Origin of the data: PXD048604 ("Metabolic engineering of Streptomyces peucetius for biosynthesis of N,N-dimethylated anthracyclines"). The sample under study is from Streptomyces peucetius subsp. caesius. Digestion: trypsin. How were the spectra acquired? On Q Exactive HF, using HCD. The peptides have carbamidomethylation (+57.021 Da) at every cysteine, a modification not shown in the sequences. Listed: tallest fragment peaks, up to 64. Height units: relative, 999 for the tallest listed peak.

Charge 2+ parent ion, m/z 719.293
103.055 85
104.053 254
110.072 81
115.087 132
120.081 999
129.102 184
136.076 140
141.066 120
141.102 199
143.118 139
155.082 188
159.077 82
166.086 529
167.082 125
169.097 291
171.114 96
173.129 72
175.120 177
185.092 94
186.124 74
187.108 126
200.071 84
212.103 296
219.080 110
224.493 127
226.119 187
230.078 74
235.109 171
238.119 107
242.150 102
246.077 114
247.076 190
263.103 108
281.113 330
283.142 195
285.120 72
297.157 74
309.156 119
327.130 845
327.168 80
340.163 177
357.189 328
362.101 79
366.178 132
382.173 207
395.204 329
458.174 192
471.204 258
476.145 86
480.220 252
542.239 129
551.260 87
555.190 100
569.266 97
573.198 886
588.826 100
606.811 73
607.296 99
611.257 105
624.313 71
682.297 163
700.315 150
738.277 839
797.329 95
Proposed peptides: {"ASAPAGGGMPGGDMDF": "90%"}
PTMs: none
Elemental formula: C59H88N16O22S2
Theoretical neutral mass: 1436.5701 Da
Bonds covered: 6 of 15
Observed mass: 1436.571 Da
Residues the ladder does not order: A1-S2, A3-P4, A5-G8, P10-M14
Ion assignments: 120.081 = imm. F, 573.198 = int PGGDMD, 327.130 = int PGGD, 738.277 = y7, 166.086 = y1, 281.113 = y2, 212.103 = b3-H2O, 471.204 = int PAGGGM, 104.053 = imm. M, 283.142 = int PAGG, 458.174 = int PGGDM, 226.119 = int PAG, 340.163 = int PAGGG, 682.297 = b9-H2O, 700.315 = b9, 141.066 = b2-H2O, 309.156 = b4-H2O, 263.103 = y2-H2O, 569.266 = b8, 551.260 = b8-H2O, 159.077 = b2, 327.168 = b4, 362.101 = int DMD, 297.157 = int APAG, 230.078 = int GGD